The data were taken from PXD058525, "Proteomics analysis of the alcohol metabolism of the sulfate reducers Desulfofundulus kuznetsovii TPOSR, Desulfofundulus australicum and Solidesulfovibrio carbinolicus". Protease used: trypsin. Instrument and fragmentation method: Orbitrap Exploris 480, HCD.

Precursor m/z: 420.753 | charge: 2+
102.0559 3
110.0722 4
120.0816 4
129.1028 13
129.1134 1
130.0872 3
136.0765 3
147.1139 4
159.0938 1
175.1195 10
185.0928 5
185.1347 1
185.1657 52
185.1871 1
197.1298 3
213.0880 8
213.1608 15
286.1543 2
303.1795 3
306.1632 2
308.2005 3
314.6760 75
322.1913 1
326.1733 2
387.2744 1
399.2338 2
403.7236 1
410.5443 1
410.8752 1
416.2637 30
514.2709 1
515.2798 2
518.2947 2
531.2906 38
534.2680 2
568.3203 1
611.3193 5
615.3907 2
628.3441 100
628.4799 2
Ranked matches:
#1 LVPDIQR (prob. 50%)
#2 IVPDIQR (prob. 50%)
Fragment assignments (first sequence): 175.1195 -> y1, 303.1795 -> y2, 416.2637 -> y3, 531.2906 -> y4, 628.3441 -> y5, 314.6760 -> y5++, 213.1608 -> b2, 286.1543 -> y2-NH3, 399.2338 -> y3-NH3, 611.3193 -> y5-NH3, 306.1632 -> y5-NH3++, 185.1657 -> a2, 185.0928 -> internal PD-CO, 197.1298 -> internal VP, 213.0880 -> internal PD, 326.1733 -> internal PDI, 129.1134 -> immonium R